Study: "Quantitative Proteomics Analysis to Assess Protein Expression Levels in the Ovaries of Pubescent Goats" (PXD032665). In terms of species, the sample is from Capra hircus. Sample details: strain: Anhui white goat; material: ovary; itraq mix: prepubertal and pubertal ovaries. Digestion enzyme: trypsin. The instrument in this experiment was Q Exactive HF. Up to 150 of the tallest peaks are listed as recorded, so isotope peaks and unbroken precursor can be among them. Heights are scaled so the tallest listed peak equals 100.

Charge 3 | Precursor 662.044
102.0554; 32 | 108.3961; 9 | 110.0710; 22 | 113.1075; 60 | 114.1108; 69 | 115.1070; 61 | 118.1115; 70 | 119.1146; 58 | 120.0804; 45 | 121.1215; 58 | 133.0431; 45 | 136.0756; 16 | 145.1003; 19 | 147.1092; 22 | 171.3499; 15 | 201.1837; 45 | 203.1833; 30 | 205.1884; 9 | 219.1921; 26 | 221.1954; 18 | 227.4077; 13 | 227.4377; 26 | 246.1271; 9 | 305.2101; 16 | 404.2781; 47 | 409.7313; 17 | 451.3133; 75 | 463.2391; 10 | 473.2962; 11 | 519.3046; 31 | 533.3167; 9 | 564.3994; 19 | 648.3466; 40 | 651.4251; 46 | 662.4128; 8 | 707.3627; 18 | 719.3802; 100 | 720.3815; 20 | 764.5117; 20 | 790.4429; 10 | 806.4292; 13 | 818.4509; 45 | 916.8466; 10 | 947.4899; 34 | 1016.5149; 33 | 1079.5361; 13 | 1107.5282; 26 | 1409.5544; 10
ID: (itraq8)-VN(deam)EAVEC(cam)LLSLK(itraq8)
Match confidence: firm
Modifications: an iTRAQ 8-plex tag on the N-terminus, deamidation on N2, carbamidomethylation on C7 and an iTRAQ 8-plex tag on K12 | Molecular formula: C73[13C]14H150N20[15N]2O27S | Monoisotopic mass: 1983.1172 Da | Explained intensity: 67% | Bonds covered: 11 of 11 | From protein: Bifunctional glutamate/proline--tRNA ligase (EPRS1, A0A452FIH7) | Protein's organism: Capra hircus
Ion assignments:
| m/z | ion |
|---|---|
| 102.0554 | Imm-E |
| 113.1075 | reporter |
| 114.1108 | reporter |
| 115.1070 | reporter |
| 118.1115 | reporter |
| 119.1146 | reporter |
| 121.1215 | reporter |
| 133.0431 | Imm-C(cam) |
| 305.2101 | cleaved tag |
| 404.2781 | b1 |
| 451.3133 | y1 |
| 519.3046 | b2 |
| 564.3994 | y2 |
| 648.3466 | b3 |
| 651.4251 | y3 |
| 719.3802 | b4 |
| 720.3815 | b4 isotope |
| 764.5117 | y4 |
| 818.4509 | b5 |
| 947.4899 | b6 |
| 1107.5282 | b7 |